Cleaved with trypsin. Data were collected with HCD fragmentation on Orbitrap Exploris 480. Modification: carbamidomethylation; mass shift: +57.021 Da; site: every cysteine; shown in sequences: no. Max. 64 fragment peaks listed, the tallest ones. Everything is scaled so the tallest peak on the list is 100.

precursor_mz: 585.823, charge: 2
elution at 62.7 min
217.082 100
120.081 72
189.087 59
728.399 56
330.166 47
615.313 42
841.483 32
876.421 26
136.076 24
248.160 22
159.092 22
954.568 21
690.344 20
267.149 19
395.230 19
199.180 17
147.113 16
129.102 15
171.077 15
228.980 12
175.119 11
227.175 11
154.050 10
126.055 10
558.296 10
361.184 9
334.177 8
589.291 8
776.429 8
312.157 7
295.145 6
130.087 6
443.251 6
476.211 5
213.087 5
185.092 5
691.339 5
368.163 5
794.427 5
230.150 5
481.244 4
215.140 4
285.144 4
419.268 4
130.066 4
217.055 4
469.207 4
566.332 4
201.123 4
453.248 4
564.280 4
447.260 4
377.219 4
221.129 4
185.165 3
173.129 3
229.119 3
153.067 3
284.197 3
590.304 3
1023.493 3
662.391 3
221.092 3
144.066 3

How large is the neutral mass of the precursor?
1169.631 Da, the result of (m/z minus 1.00728) times 2.

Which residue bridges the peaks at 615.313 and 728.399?
They sit 113.086 apart, and that matches leucine or isoleucine (L/I) (residue mass 113.084).

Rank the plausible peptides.
SELLLGYFTK
Conf.: 0.99

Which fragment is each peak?
Imm-F	120.081
y1-H2O	129.102
y1-NH3	130.087
Imm-Y	136.076
y1	147.113
a2	189.087
internal-LL-CO	199.180
b2	217.082
internal-GY	221.092
internal-LL	227.175
y2-H2O	230.150
y2	248.160
internal-LLG	284.197
b3-H2O	312.157
b3	330.166
internal-LGY	334.177
internal-GYF	368.163
y3-H2O	377.219
y3	395.230
b4	443.251
internal-LLGY	447.260
internal-GYFT	469.207
internal-LGYF	481.244
y4	558.296
y5	615.313
y6	728.399
y7	841.483
y8	954.568

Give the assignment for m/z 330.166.
The peak at m/z 330.166 is assigned to b3, which represents the first 3 residues (SEL), charge 1+.

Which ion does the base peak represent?
m/z 217.082 is labelled b2, which refers to the first 2 residues (SE), charge 1+.

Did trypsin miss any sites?
Missed sites: 0.